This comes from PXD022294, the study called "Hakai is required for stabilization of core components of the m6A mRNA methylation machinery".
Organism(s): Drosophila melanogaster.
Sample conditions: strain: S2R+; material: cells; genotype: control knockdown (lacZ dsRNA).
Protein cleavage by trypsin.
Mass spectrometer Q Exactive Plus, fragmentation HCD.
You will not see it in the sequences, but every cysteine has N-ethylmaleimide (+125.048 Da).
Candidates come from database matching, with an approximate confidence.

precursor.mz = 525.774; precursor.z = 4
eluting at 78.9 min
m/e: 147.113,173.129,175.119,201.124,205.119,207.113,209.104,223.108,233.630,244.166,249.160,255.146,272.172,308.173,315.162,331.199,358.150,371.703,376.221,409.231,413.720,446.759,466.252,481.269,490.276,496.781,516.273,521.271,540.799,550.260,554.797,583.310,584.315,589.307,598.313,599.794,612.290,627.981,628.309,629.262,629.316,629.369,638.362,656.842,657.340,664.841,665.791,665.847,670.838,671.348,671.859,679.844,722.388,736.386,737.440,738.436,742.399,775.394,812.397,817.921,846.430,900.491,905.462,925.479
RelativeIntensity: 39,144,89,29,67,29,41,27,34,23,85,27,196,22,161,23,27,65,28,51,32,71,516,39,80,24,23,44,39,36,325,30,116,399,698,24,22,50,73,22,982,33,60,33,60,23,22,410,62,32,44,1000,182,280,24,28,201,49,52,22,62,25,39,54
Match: RRPPSNALSESYIYGHPR (confident)
Chemical formula: C92H142N30O27
Theoretical neutral mass: 2099.0661 Da
Matched intensity: 75%
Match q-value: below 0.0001
From protein: Nuclear pore membrane glycoprotein 210 (Gp210, A1Z6H7)
Observed mass: 2099.067 Da
Stretches of unproven order: R1-L8
Peak identities:
173.129  internal LS-CO
175.119  y1+
201.124  internal LS
205.119  y3++
233.630  y4++
255.146  y2-NH3+
272.172  y2+
315.162  y5++
358.150  internal YGH
371.703  y6++
409.231  y3+
446.759  b8++
466.252  y4+
481.269  b9-H2O++
490.276  b9++
521.271  prec-H2O++++
554.797  b10++
589.307  b11-H2O++
598.313  b11++
612.290  y5-NH3+
629.316  y5+
670.838  b12-H2O++
679.844  b12++
736.386  b13++
742.399  y6+
817.921  b14++
846.430  b15++
905.462  y7+